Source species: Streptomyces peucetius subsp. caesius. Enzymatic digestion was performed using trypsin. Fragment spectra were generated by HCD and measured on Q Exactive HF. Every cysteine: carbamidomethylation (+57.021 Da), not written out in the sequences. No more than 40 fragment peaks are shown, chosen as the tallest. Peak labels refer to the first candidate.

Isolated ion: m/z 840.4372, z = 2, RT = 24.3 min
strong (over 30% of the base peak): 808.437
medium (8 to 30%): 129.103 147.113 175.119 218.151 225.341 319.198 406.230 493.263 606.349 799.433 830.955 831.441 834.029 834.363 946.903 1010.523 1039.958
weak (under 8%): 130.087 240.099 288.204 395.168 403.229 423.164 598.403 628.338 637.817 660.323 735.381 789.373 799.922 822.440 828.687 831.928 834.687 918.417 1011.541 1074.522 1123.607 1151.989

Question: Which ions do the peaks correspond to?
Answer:
808.437	prec-CH4SO++
129.103	y1-H2O
218.151	y2
831.441	prec-H2O++
319.198	y3
493.263	y5
1010.523	b9-CH4SO
147.113	y1
606.349	y6
406.230	y4
1074.522	b9
831.928	prec-NH3++
628.338	b5
130.087	y1-NH3
735.381	y7
637.817	b11++
1123.607	b10-CH4SO

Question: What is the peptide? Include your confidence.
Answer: LKDRDM[Oxidation]GIELSSTAK (confidence 99%)

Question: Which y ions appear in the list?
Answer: y1, y2, y3, y4, y5, y6 and y7.

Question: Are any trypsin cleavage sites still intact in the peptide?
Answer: Cleavage was missed after K2 and R4, for a total of 2.